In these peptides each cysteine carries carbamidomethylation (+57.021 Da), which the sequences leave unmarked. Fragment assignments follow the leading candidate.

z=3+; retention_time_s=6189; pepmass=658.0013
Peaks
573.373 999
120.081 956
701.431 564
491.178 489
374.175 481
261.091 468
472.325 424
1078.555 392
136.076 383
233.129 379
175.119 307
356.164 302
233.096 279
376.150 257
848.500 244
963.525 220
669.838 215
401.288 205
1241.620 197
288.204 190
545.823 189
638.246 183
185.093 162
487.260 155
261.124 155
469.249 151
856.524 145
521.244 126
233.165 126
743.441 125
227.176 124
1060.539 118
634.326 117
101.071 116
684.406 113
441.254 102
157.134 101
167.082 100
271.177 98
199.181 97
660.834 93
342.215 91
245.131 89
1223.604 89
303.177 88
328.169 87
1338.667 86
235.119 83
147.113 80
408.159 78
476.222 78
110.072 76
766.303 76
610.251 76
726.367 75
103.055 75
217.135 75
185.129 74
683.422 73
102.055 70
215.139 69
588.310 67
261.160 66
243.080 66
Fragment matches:
* 175.119 = y1
* 288.204 = y2
* 401.288 = y3
* 472.325 = y4
* 573.373 = y5
* 701.431 = y6
* 848.500 = y7
* 963.525 = y8
* 1078.555 = y9
* 1241.620 = y10
* 1338.667 = y11
* 669.838 = y11++
* 261.091 = b2
* 374.175 = b3
* 487.260 = b4
* 634.326 = b5
* 271.177 = y2-NH3
* 683.422 = y6-H2O
* 684.406 = y6-NH3
* 342.215 = y6-H2O++
* 1060.539 = y9-H2O
* 1223.604 = y10-H2O
* 660.834 = y11-H2O++
* 243.080 = b2-H2O
* 356.164 = b3-H2O
* 469.249 = b4-H2O
* 102.055 = a1
* 233.096 = a2
* 157.134 = int(AI-CO)
* 185.129 = int(AI)
* 199.181 = int(LL-CO)
* 227.176 = int(LL)
* 233.129 = int(PY-CO)
* 233.165 = int(LF-CO)
* 245.131 = int(ML)
* 261.124 = int(PY)
* 261.160 = int(LF)
* 376.150 = int(PYD)
* 491.178 = int(PYDD)
* 638.246 = int(PYDDF)
* 766.303 = int(PYDDFQ)
* 101.071 = imm(Q)
* 120.081 = imm(F)
* 136.076 = imm(Y)
Call: EMLLFPYDDFQTAILR (99%)
Elemental formula: C92H138N20O26S | Calculated mass: 1970.9812 Da | Bond coverage: 14 of 15 | Species: Homo sapiens | Residues the ladder does not order: E1-M2

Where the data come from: The sample under study is from Homo sapiens. Recorded for this sample: material: kidney tissue; method: LC-MS/MS, Q Exactive HF. Enzymatic digestion was performed using trypsin. Acquired with HCD fragmentation.